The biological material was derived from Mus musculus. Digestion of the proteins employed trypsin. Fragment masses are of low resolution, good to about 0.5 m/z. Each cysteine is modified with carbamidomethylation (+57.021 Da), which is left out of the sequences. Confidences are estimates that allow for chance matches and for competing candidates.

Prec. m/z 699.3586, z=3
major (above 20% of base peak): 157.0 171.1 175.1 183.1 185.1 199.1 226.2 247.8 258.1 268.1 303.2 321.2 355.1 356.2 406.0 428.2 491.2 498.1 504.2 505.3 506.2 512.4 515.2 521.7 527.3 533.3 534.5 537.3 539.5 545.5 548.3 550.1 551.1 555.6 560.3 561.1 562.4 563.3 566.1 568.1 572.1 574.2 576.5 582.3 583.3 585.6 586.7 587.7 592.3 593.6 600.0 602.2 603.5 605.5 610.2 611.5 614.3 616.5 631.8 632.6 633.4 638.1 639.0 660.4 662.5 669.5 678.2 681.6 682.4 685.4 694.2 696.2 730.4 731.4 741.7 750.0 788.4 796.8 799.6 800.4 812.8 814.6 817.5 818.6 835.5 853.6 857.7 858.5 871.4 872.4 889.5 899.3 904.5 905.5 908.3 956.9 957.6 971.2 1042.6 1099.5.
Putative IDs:
  ALPTSKAEGSLHSSPAGPSSSK, 0.99
Mods: none; Formula: C88H146N26O33; Calculated mass: 2095.0546 Da; Bonds covered: 11 of 21; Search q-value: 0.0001; Species: Mus musculus; Observed mass: 2095.054 Da
Interpreted peaks: y3 +SSK (321.2), y5 +PS (505.3), y6 +G (562.4), y8 +PA (730.4), y9 +S (817.5), y10 +S (904.5), y16^2 (750.0), y18^2 +SK (857.7), y18^3 (572.1), y19^2 +T (908.3), b7 (669.5), b9^2 +EG (428.2), b17^2 (796.8), y9-NH3 (800.4), y5 13C (506.2), y8 13C (731.4), y10 13C (905.5)